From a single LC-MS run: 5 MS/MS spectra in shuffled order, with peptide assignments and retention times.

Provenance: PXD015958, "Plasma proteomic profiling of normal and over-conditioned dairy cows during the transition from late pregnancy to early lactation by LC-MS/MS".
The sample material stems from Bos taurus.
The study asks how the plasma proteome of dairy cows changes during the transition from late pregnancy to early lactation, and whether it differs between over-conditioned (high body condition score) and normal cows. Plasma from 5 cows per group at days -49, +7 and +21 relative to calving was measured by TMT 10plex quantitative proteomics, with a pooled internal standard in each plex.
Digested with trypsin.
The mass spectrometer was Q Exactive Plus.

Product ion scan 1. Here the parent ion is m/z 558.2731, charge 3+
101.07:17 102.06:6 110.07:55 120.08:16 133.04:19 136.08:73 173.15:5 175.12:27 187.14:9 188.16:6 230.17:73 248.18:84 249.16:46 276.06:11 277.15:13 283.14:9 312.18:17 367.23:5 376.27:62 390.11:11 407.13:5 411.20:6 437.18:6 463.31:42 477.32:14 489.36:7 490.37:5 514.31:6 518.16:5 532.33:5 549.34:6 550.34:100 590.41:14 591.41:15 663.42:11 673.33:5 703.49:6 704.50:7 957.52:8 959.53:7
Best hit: YIC(cam)DNQDTISSK(tmt)
Estimated probability: 99%
Explained peaks: y1 (376.27), y2 (463.31), y3 (550.34), y4 (663.42), b2 (277.15), b3 (437.18), y3-H2O (532.33), a2 (249.16), internal C(cam)D (276.06), internal C(cam)DN (390.11), internal C(cam)DNQ (518.16), imm(Q) (101.07), imm(C(cam)) (133.04), imm(Y) (136.08), cleaved tag (230.17)
tR = 50.0 min

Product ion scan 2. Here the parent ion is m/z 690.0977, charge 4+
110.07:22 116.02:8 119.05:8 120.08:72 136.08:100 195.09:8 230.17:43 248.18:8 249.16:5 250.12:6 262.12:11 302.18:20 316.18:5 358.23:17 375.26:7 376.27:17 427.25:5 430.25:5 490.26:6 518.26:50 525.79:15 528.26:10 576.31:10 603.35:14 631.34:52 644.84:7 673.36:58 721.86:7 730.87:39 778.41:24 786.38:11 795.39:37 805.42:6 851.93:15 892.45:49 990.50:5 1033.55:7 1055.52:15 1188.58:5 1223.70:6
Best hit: (tmt)-QC(cam)IFNYLEN(deam)GHTPYREEK(tmt)
Estimated probability: 99%
Explained peaks: y1 (376.27), y6++ (525.79), y7++ (576.31), y8++ (644.84), y9++ (673.36), y10++ (730.87), y11++ (795.39), y12++ (851.93), b1 (358.23), b2 (518.26), b3 (631.34), b4 (778.41), b5 (892.45), b6 (1055.52), y6-NH3 (1033.55), y10-H2O++ (721.86), y11-H2O++ (786.38), a2 (490.26), a3 (603.35), internal GH (195.09), internal FN (262.12), imm(H) (110.07), imm(F) (120.08), imm(Y) (136.08), cleaved tag (230.17)
tR = 71.5 min

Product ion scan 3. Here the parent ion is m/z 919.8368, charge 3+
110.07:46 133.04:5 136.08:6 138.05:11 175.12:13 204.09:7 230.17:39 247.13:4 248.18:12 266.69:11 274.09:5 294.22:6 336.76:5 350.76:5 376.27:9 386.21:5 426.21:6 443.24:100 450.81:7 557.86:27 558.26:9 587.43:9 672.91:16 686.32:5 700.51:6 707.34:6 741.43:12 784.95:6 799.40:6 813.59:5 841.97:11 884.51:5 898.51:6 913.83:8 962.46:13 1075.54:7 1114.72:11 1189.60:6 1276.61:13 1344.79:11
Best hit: (tmt)-K(tmt)LISVDTEHSNIYLQN(deam)GPNR
Estimated probability: 99%
Explained peaks: y1 (175.12), y3 (386.21), y4 (443.24), y5 (558.26), y6 (686.32), y7 (799.40), y8 (962.46), y9 (1075.54), y10 (1189.60), y11 (1276.61), y12++ (707.34), b1 (587.43), b1++ (294.22), b2 (700.51), b2++ (350.76), b3 (813.59), b4++ (450.81), b6 (1114.72), b6++ (557.86), b8 (1344.79), b8++ (672.91), b9++ (741.43), b10++ (784.95), b11++ (841.97), b12++ (898.51), y4-NH3 (426.21), precursor-H2O+++ (913.83), imm(H) (110.07), imm(Y) (136.08), cleaved tag (230.17)
tR = 65.6 min

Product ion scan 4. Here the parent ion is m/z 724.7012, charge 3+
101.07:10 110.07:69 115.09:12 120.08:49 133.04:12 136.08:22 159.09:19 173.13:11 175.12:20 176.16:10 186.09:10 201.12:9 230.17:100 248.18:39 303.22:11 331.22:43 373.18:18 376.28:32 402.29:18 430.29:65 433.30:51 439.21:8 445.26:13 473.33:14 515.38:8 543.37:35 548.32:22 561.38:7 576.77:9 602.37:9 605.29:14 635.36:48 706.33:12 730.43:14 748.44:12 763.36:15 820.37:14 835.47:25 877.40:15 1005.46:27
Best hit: (tmt)-SGAC(cam)TGGGQFSVSLSNGK(tmt)
Estimated probability: 90%
Explained peaks: y1 (376.28), y2 (433.30), b3 (445.26), b4 (605.29), b5 (706.33), b6 (763.36), b8 (877.40), b9 (1005.46), y5-NH3 (730.43), imm(Q) (101.07), imm(F) (120.08), imm(C(cam)) (133.04), cleaved tag (230.17)
tR = 67.5 min

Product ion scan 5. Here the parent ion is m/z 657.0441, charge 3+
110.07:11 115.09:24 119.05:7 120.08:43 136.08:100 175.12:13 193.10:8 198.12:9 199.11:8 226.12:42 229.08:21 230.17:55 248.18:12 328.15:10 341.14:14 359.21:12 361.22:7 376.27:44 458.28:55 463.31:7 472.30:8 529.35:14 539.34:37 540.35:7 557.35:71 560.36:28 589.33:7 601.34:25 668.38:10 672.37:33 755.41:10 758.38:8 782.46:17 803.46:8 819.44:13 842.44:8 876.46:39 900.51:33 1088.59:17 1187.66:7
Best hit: (tmt)-K(succ)VPQVSTPTLVEVSR
Estimated probability: 90%
Explained peaks: y1 (175.12), y3 (361.22), y5 (589.33), y7 (803.46), y8 (900.51), y10 (1088.59), y11 (1187.66), b1 (458.28), b2 (557.35), b4 (782.46), b2-H2O (539.34), a2 (529.35), cleaved tag (230.17)
tR = 75.5 min